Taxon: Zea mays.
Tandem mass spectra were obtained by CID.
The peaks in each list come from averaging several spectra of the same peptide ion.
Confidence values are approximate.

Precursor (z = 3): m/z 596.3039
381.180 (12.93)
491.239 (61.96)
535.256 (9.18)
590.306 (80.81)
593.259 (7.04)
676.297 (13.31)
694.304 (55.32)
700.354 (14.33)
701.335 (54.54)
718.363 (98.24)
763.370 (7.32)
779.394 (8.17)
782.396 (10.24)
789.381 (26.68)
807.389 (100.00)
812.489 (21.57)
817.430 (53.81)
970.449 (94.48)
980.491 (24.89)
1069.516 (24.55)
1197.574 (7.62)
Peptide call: ATAHPDTIYVQVGDATK
Probability correct: 0.99
Next best: none
Modified residues: none
Intensity explained: 95%
Cleavages seen: 8 of 16
Residues whose order the peaks leave open: A1-H4, P5-D6, G13-K17
Identified fragments:
ion	m/z
b8	807.389
y7	718.363
b9	970.449
y6	590.306
y5	491.239
b7	694.304
y7-17	701.335
y8	817.430
b8-18	789.381
y9	980.491
b10	1069.516
y7-18	700.354
b7-18	676.297
b4	381.180
a8	779.394
b11	1197.574
y14-18^2	763.370
b6	593.259